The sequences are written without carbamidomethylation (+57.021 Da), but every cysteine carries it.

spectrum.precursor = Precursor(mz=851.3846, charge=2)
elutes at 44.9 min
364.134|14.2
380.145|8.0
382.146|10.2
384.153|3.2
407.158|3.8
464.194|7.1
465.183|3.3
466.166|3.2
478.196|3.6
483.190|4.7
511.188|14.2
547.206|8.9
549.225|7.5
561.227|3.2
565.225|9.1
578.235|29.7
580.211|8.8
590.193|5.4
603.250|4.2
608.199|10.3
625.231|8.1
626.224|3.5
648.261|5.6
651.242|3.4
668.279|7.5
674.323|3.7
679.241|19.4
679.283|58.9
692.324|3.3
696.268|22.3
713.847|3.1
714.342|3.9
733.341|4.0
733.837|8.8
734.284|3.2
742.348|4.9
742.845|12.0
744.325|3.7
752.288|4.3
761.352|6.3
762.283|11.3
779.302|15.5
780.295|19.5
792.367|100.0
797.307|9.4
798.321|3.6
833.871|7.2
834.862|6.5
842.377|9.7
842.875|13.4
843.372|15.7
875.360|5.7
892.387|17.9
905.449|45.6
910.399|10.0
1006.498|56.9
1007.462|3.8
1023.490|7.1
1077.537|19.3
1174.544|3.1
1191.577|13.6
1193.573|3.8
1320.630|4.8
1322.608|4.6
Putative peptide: MSYENATILTNCER (0.99)
Monoisotopic mass: 1700.7498 Da
Error: +2.8 ppm
Share of listed intensity explained: 78%
Bond coverage: 10 of 13
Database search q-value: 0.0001
Measured neutral mass: 1700.755 Da
Residues whose order the peaks leave open: M1-S2, C12-R14
Fragment ions:
364.134|14.2 <b3-H2O>
380.145|8.0 <internal SYE>
382.146|10.2 <b3>
384.153|3.2 <?>
407.158|3.8 <internal YEN>
464.194|7.1 <y3>
465.183|3.3 <?>
466.166|3.2 <?>
478.196|3.6 <internal YENA>
483.190|4.7 <a4>
511.188|14.2 <b4>
547.206|8.9 <?>
549.225|7.5 <?>
561.227|3.2 <?>
565.225|9.1 <?>
578.235|29.7 <y4>
580.211|8.8 <?>
590.193|5.4 <?>
603.250|4.2 <?>
608.199|10.3 <b5-NH3>
625.231|8.1 <b5>
626.224|3.5 <?>
648.261|5.6 <?>
651.242|3.4 <?>
668.279|7.5 <?>
674.323|3.7 <?>
679.241|19.4 <b6-NH3>
679.283|58.9 <y5>
692.324|3.3 <?>
696.268|22.3 <b6>
713.847|3.1 <?>
714.342|3.9 <?>
733.341|4.0 <y12-H2O++>
733.837|8.8 <y12-NH3++>
734.284|3.2 <?>
742.348|4.9 <y12++>
742.845|12.0 <?>
744.325|3.7 <?>
752.288|4.3 <?>
761.352|6.3 <?>
762.283|11.3 <?>
779.302|15.5 <b7-H2O>
780.295|19.5 <b7-NH3>
792.367|100.0 <y6>
797.307|9.4 <b7>
798.321|3.6 <?>
833.871|7.2 <?>
834.862|6.5 <?>
842.377|9.7 <precursor-H2O++>
842.875|13.4 <precursor-NH3++>
843.372|15.7 <precursor-NH3++ M+1>
875.360|5.7 <?>
892.387|17.9 <b8-H2O>
905.449|45.6 <y7>
910.399|10.0 <b8>
1006.498|56.9 <y8>
1007.462|3.8 <?>
1023.490|7.1 <b9>
1077.537|19.3 <y9>
1174.544|3.1 <y10-NH3>
1191.577|13.6 <y10>
1193.573|3.8 <?>
1320.630|4.8 <y11>
1322.608|4.6 <?>

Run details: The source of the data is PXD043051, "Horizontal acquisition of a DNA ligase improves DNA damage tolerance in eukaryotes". Sample origin: Adineta vaga. Sample details: material: whole animal soluble protein extract. Peptides were produced with trypsin as the protease. Acquisition was done on timsTOF Pro.